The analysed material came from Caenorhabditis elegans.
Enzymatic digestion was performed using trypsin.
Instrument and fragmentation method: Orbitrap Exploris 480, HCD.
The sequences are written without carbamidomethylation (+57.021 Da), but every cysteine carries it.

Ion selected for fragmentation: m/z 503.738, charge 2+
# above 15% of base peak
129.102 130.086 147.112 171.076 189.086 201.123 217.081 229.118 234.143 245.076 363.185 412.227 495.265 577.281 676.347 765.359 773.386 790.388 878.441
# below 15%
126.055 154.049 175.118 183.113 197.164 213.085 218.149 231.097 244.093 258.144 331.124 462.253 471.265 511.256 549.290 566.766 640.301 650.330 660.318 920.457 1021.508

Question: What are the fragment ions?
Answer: [(129.102, "y1-H2O"), (130.086, "y1-NH3"), (147.112, "y1"), (189.086, "a2"), (217.081, "b2"), (258.144, "y2-H2O"), (331.124, "b3"), (363.185, "y3"), (462.253, "y4"), (577.281, "y5"), (676.347, "y6"), (790.388, "y7")]

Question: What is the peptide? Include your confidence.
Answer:
1) SENVDVSEK | high, 99%

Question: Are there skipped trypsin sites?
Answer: Count: 0.

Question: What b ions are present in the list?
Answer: b2 and b3.